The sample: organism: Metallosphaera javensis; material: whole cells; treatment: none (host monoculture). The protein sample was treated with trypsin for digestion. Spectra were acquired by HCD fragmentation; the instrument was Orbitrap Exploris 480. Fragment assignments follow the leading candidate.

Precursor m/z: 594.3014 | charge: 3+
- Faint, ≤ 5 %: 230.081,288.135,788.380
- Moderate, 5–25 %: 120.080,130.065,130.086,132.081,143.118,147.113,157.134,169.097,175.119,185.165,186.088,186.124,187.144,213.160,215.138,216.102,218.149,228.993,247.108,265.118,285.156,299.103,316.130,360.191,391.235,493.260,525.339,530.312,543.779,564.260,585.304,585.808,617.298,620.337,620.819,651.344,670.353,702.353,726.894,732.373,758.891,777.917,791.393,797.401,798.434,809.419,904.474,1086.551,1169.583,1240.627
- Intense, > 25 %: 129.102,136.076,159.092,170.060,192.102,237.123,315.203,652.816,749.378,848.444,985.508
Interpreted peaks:
175.12  y1
620.34  y6
749.38  y7
848.44  y8
985.51  y9
493.26  y9^2
1086.55  y10
543.78  y10^2
617.30  y11^2
652.82  y12^2
702.35  y13^2
758.89  y14^2
809.42  y15^2
265.12  b2
1240.63  y12-64
620.82  y12-64^2
670.35  y13-64^2
726.89  y14-64^2
247.11  b2-18
360.19  b3-18
237.12  a2
185.17  internal-LV-28
187.14  internal-TL-28
213.16  internal-LV
215.14  internal-TL
136.08  Imm-Y
Leading candidate: YTLVAM(+15.99)THVETSTGVR (secure)
Modified residues: oxidation on M6 | Chemical formula: C76H125N21O26S | Calculated monoisotopic mass: 1779.8825 Da | Explained intensity: 53% | Bond coverage: 11 of 15